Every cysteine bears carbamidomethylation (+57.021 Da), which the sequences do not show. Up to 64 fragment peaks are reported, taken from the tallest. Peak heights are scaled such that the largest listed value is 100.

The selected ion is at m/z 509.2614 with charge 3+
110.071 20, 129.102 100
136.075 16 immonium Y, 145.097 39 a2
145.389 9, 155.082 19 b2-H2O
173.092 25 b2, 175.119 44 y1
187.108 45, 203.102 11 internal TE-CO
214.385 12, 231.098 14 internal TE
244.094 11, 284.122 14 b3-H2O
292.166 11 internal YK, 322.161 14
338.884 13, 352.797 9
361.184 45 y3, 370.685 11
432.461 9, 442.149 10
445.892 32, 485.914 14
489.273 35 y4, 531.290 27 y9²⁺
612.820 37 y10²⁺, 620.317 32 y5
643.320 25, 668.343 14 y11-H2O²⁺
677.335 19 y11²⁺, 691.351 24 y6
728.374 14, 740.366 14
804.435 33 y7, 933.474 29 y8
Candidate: ATEYKELAMKGER
Est. probability: 99%
Formula: C65H108N18O22S
Calculated monoisotopic mass: 1524.7606 Da
Mass error: +1.1 ppm
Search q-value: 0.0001
Organism: Aspergillus brasiliensis

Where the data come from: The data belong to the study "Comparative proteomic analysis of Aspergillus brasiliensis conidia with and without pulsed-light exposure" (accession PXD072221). The sample material stems from Aspergillus brasiliensis CBS 101740. Sample conditions: strain: CBS 101740; material: conidia; treatment: pulsed light; dose: 1.24 J/cm2. Proteins were subjected to digestion with trypsin. For these measurements the instrument was Q Exactive HF.